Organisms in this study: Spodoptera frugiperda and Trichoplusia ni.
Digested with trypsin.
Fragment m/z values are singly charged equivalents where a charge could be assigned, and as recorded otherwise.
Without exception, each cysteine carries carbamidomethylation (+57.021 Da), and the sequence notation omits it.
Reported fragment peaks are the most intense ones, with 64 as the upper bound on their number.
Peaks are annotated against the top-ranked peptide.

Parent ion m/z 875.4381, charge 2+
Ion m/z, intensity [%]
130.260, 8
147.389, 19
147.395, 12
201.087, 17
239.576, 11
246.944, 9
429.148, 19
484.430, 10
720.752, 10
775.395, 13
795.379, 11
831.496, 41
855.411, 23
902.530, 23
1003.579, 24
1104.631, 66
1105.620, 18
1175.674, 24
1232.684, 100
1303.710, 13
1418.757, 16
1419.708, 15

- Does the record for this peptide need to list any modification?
  No.

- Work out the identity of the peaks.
  831.496 [y8] | 902.530 [y9 +A] | 1003.579 [y10 +T] | 1104.631 [y11 +T] | 1175.674 [y12 +A] | 1232.684 [y13 +G] | 1303.710 [y14 +A] | 1418.757 [y15 +D] | 775.395 [y16^2 +M] | 201.087 [b2 +EA] | 429.148 [b4-H2O]

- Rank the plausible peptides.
  1. EAMDAGATTAGGTDLIKK	99%

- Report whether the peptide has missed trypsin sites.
  Yes; the enzyme missed 1, after K17.

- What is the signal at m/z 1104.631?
  Assignment for m/z 1104.631: y11, i.e. the last 11 residues (TTAGGTDLIKK), charge 1+.

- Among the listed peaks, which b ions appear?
  b2.